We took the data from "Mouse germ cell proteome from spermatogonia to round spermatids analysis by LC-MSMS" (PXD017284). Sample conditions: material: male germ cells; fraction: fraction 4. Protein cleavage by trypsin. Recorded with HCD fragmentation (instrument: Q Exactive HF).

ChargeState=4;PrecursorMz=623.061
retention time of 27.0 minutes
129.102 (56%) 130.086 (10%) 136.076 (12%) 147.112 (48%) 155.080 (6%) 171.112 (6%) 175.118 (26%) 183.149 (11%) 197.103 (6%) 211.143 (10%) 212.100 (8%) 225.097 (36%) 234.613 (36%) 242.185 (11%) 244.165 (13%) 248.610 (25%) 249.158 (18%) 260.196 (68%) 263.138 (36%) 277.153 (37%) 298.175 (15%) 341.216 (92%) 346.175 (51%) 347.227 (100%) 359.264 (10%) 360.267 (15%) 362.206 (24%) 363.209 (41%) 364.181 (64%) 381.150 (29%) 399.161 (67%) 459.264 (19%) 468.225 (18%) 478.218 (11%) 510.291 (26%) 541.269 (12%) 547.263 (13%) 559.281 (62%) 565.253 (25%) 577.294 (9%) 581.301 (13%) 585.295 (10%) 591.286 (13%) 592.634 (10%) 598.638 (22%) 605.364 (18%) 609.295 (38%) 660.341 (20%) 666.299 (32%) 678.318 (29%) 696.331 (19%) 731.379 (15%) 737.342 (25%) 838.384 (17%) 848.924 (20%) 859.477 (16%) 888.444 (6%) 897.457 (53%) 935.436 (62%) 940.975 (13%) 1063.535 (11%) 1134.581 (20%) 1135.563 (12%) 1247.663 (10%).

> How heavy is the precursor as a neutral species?
Taking the proton mass 1.00728 off the m/z and then multiplying by 4 gives 2488.215 Da.

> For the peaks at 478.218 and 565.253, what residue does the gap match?
Subtraction gives 87.035, which matches the residue mass of serine (S) (87.032).

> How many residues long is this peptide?
Residue count: 25.

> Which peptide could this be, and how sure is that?
HSSSPLSPGGPTHLAKPTATSSSER
Conf.: secure
Competing matches: n/a

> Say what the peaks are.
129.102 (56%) [?] 130.086 (10%) [?] 136.076 (12%) [?] 147.112 (48%) [?] 155.080 (6%) [int PG] 171.112 (6%) [?] 175.118 (26%) [y1] 183.149 (11%) [int PL-CO] 197.103 (6%) [a2] 211.143 (10%) [int PL] 212.100 (8%) [int PGG] 225.097 (36%) [b2] 234.613 (36%) [?] 242.185 (11%) [?] 244.165 (13%) [?] 248.610 (25%) [b5++] 249.158 (18%) [?] 260.196 (68%) [?] 263.138 (36%) [?] 277.153 (37%) [?] 298.175 (15%) [int SPL] 341.216 (92%) [?] 346.175 (51%) [?] 347.227 (100%) [?] 359.264 (10%) [?] 360.267 (15%) [?] 362.206 (24%) [?] 363.209 (41%) [?] 364.181 (64%) [?] 381.150 (29%) [b4-H2O] 399.161 (67%) [b4] 459.264 (19%) [?] 468.225 (18%) [y9++] 478.218 (11%) [y4] 510.291 (26%) [?] 541.269 (12%) [?] 547.263 (13%) [int PGGPTH] 559.281 (62%) [y11-NH3++] 565.253 (25%) [y5] 577.294 (9%) [?] 581.301 (13%) [a6] 585.295 (10%) [?] 591.286 (13%) [b6-H2O] 592.634 (10%) [?] 598.638 (22%) [y18+++] 605.364 (18%) [?] 609.295 (38%) [b6] 660.341 (20%) [?] 666.299 (32%) [y6] 678.318 (29%) [b7-H2O] 696.331 (19%) [b7] 731.379 (15%) [?] 737.342 (25%) [y7] 838.384 (17%) [y8] 848.924 (20%) [y17++] 859.477 (16%) [?] 888.444 (6%) [y18-H2O++] 897.457 (53%) [y18++] 935.436 (62%) [y9] 940.975 (13%) [y19++] 1063.535 (11%) [y10] 1134.581 (20%) [y11] 1135.563 (12%) [?] 1247.663 (10%) [y12].